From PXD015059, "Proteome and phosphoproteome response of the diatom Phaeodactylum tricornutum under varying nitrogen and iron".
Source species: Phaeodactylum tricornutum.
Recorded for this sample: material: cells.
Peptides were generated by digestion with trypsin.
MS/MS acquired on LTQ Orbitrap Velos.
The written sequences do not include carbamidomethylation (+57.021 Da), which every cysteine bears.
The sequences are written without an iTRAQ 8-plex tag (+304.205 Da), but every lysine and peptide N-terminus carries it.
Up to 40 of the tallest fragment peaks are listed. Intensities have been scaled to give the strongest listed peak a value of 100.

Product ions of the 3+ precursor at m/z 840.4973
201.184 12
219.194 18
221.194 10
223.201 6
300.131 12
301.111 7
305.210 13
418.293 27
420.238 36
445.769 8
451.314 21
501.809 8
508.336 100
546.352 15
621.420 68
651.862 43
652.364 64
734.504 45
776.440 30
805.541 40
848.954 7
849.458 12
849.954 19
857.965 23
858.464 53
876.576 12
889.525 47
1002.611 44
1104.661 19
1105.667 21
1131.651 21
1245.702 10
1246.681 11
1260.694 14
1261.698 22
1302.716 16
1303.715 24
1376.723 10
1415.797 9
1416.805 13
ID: IQTELIENGLGGNAALLGK - high, 99%
Elemental formula: C97[13C]14H191N29[15N]2O34
Monoisotopic mass: 2518.4580 Da
Error: +4.8 ppm
Intensity explained: 62%
Taxon: Phaeodactylum tricornutum
Precursor neutral mass: 2518.470 Da
Stretches of unproven order: T3-E4, G11-N13
What each peak is:
451.31: y(1)
508.34: y(2)
621.42: y(3)
734.50: y(4)
805.54: y(5)
876.58: y(6)
1104.66: y(9)
418.29: b(1)
546.35: b(2)
776.44: b(4)
889.53: b(5)
1002.61: b(6)
1131.65: b(7)
1245.70: b(8)
1302.72: b(9)
1415.80: b(10)
300.13: int GGNA
301.11: int ENG
305.21: cleaved tag
1105.67: y(9) 13C
1303.72: b(9) 13C
1416.81: b(10) 13C